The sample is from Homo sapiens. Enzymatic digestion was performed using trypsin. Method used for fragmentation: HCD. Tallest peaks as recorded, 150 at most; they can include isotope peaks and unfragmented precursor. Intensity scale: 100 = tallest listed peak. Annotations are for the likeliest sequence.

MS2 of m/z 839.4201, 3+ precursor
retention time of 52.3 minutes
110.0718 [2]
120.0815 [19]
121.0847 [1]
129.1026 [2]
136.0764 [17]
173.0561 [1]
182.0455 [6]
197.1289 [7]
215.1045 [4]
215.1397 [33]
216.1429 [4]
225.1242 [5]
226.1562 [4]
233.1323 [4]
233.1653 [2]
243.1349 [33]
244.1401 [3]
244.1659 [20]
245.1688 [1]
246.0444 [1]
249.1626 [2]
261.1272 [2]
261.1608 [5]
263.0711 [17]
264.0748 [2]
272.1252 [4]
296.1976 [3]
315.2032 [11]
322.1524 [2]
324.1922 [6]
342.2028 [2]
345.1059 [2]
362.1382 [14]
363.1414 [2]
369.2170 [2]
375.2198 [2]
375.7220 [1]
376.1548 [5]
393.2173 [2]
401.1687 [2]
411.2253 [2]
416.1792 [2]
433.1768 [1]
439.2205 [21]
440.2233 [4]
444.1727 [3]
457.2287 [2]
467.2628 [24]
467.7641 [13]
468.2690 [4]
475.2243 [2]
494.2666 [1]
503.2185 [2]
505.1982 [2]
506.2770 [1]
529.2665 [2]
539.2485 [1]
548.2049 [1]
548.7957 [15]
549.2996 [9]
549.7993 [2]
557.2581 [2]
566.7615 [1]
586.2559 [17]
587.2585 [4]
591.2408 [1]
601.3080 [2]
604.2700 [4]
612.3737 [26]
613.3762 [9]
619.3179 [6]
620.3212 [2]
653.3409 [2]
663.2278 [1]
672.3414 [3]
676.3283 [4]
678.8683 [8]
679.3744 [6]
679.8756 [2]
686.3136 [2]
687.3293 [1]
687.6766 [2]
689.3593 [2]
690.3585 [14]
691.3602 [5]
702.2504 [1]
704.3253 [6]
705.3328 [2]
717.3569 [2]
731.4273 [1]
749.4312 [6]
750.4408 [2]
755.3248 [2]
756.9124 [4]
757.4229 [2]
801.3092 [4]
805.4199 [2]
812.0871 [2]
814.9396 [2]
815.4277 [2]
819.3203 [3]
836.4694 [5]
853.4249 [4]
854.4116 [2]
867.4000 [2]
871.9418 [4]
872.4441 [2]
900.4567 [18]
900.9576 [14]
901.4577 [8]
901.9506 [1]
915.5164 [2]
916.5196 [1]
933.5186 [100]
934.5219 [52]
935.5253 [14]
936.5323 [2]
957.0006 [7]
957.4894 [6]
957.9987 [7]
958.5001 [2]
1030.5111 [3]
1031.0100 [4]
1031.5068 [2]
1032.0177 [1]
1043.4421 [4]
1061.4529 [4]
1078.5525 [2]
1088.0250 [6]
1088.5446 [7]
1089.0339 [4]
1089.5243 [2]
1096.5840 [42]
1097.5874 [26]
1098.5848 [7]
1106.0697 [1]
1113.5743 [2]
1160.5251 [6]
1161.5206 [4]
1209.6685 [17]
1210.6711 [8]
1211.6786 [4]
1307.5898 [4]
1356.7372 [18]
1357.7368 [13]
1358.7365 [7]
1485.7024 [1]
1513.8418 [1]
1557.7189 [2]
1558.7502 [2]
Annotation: 244.1659 [y2], 315.2032 [y3], 612.3737 [y6], 749.4312 [y7], 375.2198 [y7++], 836.4694 [y8], 933.5186 [y9], 467.2628 [y9++], 1096.5840 [y10], 548.7957 [y10++], 1209.6685 [y11], 1356.7372 [y12], 678.8683 [y12++], 756.9124 [y14++], 871.9418 [y16++], 900.4567 [y17++], 957.0006 [y18++], 1030.5111 [y19++], 1088.0250 [y20++], 243.1349 [b2], 342.2028 [b3], 457.2287 [b4], 604.2700 [b5], 717.3569 [b6], 1061.4529 [b10], 1160.5251 [b11], 1307.5898 [b12], 129.1026 [y1-H2O], 226.1562 [y2-H2O], 249.1626 [y5-H2O++], 731.4273 [y7-H2O], 915.5164 [y9-H2O], 805.4199 [y15-H2O++], 225.1242 [b2-H2O], 324.1922 [b3-H2O], 439.2205 [b4-H2O], 586.2559 [b5-H2O], 1043.4421 [b10-H2O], 215.1397 [a2], 689.3593 [a6], 173.0561 [int. GD], 215.1045 [int. VD], 233.1323 [int. M[+15.9949]L-CO], 233.1653 [int. FL-CO], 261.1272 [int. M[+15.9949]L], 261.1608 [int. FL], 263.0711 [int. DM[+15.9949]], 272.1252 [int. DGV], 322.1524 [int. PSH], 345.1059 [int. GDDG], 362.1382 [int. VDM[+15.9949]], 369.2170 [int. PTVA], 376.1548 [int. DM[+15.9949]L], 401.1687 [int. LGDD], 433.1768 [int. DM[+15.9949]LG], 475.2243 [int. LVDM[+15.9949]], 619.3179 [int. PSHPTV], 110.0718 [imm H], 120.0815 [imm F], 136.0764 [imm Y], 121.0847 [imm F iso1], 216.1429 [a2 iso1], 244.1401 [b2 iso1], 245.1688 [y2 iso1], 264.0748 [int. DM[+15.9949] iso1], 363.1414 [int. VDM[+15.9949] iso1], 375.7220 [y7++ iso1], 440.2233 [b4-H2O iso1], 467.7641 [y9++ iso1], 468.2690 [y9++ iso2], 549.2996 [y10++ iso1], 549.7993 [y10++ iso2], 587.2585 [b5-H2O iso1], 613.3762 [y6 iso1], 620.3212 [int. PSHPTV iso1], 679.3744 [y12++ iso1], 679.8756 [y12++ iso2], 750.4408 [y7 iso1], 872.4441 [y16++ iso1], 900.9576 [y17++ iso1], 901.4577 [y17++ iso2], 916.5196 [y9-H2O iso1], 934.5219 [y9 iso1], 935.5253 [y9 iso2], 936.5323 [y9 iso3], 1031.0100 [y19++ iso1], 1031.5068 [y19++ iso2], 1032.0177 [y19++ iso3], 1097.5874 [y10 iso1], 1098.5848 [y10 iso2], 1161.5206 [b11 iso1], 1210.6711 [y11 iso1], 1211.6786 [y11 iso2], 1357.7368 [y12 iso1], 1358.7365 [y12 iso2]
Hits:
  ELVDM[+15.9949]LGDDGVFLYPSHPTVAPK (confidence 99%)
Mods: oxidation on M5 | Theoretical neutral mass: 2515.2305 Da | Precursor error: +3.2 ppm | Share of listed intensity explained: 85% | Source protein: Fatty-acid amide hydrolase 2 (FAAH2, Q6GMR7) | Organism: Homo sapiens | Measured neutral mass: 2515.238 Da | Stretches of unproven order: E1-L2, P18-V20, P22-K23